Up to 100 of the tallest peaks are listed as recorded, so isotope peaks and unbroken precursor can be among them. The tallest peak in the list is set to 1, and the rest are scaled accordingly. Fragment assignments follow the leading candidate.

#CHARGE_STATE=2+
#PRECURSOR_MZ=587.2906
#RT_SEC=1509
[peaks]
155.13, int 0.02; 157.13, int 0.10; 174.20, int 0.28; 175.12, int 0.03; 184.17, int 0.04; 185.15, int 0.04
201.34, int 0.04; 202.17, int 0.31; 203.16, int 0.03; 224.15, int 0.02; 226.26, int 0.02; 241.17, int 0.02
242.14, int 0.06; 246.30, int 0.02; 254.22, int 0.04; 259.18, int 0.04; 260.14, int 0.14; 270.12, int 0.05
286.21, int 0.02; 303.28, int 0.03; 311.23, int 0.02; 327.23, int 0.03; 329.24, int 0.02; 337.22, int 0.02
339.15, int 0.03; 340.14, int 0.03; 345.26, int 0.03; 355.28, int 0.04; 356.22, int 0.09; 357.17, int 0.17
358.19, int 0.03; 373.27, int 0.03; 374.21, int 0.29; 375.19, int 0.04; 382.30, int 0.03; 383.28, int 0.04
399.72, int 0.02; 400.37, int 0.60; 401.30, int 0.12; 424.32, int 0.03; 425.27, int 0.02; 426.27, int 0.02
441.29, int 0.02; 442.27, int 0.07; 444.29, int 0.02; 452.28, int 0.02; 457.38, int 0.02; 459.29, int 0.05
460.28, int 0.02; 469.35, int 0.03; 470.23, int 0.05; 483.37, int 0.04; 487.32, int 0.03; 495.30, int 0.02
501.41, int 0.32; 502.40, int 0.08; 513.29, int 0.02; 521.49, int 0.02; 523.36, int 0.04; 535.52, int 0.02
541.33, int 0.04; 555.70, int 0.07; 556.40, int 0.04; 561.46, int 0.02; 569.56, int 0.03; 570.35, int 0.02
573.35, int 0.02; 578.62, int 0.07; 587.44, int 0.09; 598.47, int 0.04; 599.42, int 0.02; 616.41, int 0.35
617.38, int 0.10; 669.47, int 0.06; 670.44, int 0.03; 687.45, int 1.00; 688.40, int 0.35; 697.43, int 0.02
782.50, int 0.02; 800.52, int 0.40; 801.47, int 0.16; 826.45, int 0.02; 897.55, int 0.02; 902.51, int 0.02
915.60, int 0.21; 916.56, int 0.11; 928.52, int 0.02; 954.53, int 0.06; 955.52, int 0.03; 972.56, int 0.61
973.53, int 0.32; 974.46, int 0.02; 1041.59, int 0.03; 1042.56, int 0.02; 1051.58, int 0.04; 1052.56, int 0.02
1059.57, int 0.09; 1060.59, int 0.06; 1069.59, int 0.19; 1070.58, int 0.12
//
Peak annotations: 246.30 y2, 303.28 y3, 400.37 y4, 501.41 y5, 616.41 y6, 687.45 y7, 800.52 y8, 915.60 y9, 972.56 y10, 1059.57 y11, 202.17 b2, 259.18 b3, 374.21 b4, 487.32 b5, 928.52 b10, 382.30 y4-H2O, 383.28 y4-NH3, 483.37 y5-H2O, 598.47 y6-H2O, 669.47 y7-H2O, 782.50 y8-H2O, 954.53 y10-H2O, 1041.59 y11-H2O, 184.17 b2-H2O, 241.17 b3-H2O, 242.14 b3-NH3, 356.22 b4-H2O, 357.17 b4-NH3, 469.35 b5-H2O, 470.23 b5-NH3, 541.33 b6-NH3, 174.20 a2, 459.29 a5, 358.19 b4-NH3 isotope, 375.19 b4 isotope, 401.30 y4 isotope, 502.40 y5 isotope, 617.38 y6 isotope, 688.40 y7 isotope, 801.47 y8 isotope, 916.56 y9 isotope, 973.53 y10 isotope, 1060.59 y11 isotope
Best match: NSGDIADTPGVK (confidence 99%)
Chemical formula: C48H80N14O20 | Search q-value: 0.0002

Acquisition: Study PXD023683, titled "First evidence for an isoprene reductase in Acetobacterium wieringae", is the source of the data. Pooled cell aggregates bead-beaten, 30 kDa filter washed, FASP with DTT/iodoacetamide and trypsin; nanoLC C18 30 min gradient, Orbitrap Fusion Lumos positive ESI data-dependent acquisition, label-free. Sample conditions: organism: enrichment culture (Acetobacterium wieringae and Comamonas sp.); material: cells; medium: H2/bicarbonate minimal medium; treatment: isoprene; time: 10 days. The proteins underwent trypsin digestion. Fragmentation by HCD; spectra measured on Orbitrap Fusion Lumos. Low-resolution MS/MS; allow 0.5 m/z on fragment masses.